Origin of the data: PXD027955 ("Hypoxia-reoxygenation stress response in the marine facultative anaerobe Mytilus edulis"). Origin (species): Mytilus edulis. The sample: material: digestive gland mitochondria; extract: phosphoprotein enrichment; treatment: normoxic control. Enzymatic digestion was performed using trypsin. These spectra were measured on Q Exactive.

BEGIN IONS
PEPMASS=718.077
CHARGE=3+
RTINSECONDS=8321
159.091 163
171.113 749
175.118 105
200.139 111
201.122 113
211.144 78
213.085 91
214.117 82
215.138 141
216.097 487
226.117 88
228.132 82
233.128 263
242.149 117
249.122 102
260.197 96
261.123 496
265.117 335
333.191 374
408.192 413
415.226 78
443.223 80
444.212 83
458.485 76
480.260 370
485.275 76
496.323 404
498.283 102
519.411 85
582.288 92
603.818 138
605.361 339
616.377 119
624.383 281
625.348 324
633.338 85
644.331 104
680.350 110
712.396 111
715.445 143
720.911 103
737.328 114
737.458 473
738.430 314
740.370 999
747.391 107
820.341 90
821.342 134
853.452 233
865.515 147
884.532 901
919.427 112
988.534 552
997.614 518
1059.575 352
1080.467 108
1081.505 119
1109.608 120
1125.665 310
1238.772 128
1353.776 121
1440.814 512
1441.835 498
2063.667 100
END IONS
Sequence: VAVNTNISDLQIFLQHVIK (confidence 99%)
Calculated mass: 2151.2052 Da; Matched intensity: 33%; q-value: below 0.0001; Observed mass: 2151.209 Da
Identified fragments: 171.113 = b2, 260.197 = y2, 443.223 = internal-NTNI, 485.275 = b5, 496.323 = y4, 582.288 = b6-17, 624.383 = y5, 712.396 = b7, 720.911 = y12^2+, 737.458 = y6, 884.532 = y7, 997.614 = y8, 1125.665 = y9, 1238.772 = y10, 1353.776 = y11, 1440.814 = y12